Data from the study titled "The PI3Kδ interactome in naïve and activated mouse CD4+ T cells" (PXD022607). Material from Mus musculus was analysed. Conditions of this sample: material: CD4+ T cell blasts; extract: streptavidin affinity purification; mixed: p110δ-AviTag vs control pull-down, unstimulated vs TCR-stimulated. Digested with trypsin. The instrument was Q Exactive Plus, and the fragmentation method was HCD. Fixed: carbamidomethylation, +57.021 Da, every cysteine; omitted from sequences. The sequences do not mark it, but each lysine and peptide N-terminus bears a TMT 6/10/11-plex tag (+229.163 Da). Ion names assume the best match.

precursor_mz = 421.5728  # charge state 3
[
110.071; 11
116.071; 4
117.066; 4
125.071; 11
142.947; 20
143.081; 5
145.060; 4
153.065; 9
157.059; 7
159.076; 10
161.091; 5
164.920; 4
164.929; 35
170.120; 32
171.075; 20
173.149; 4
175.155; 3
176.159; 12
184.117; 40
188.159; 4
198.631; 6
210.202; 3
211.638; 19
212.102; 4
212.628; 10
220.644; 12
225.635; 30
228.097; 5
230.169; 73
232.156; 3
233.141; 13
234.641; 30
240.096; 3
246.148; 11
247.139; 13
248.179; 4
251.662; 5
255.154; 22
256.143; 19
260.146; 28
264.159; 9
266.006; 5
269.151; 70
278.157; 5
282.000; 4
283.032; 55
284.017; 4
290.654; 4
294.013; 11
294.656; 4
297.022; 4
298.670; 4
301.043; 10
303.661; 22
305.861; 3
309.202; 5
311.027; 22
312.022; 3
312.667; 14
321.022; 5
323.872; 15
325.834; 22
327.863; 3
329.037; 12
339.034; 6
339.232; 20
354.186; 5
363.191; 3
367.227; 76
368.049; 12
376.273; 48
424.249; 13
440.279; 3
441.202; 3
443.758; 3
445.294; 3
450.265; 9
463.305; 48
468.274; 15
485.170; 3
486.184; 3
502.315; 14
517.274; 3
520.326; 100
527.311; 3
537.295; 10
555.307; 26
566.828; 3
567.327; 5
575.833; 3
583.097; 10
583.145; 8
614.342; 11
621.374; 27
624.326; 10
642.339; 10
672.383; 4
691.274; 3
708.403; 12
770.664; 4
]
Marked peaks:
Imm-H	110.071
int GS-CO	117.066
int GS	145.060
int TG	159.076
b1^2	184.117
b2-H2O^2	225.635
whole tag	230.169
y2^2	232.156
b2^2	234.641
y3-H2O^2	251.662
b3-H2O^2	269.151
b3^2	278.157
b4-H2O^2	312.667
a1	339.232
b5-H2O^2	363.191
b1	367.227
y1	376.273
a2	440.279
y2-H2O	445.294
b2-H2O	450.265
y2	463.305
b2	468.274
y3-H2O	502.315
y3	520.326
a3	527.311
b3-H2O	537.295
b3	555.307
a4	614.342
y4	621.374
b4-H2O	624.326
b4	642.339
y5	708.403
First choice: HTSSTGSK
Estimated confidence: 99%
Chemical formula: C47[13C]8H93N13[15N]2O18
Precursor mass error: -5.2 ppm
Explained intensity: 53%
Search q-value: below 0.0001
Source protein: Calpastatin (Cast, P51125)
Position in protein: 147-154
Measured neutral mass: 1261.697 Da
Order taken from the database: none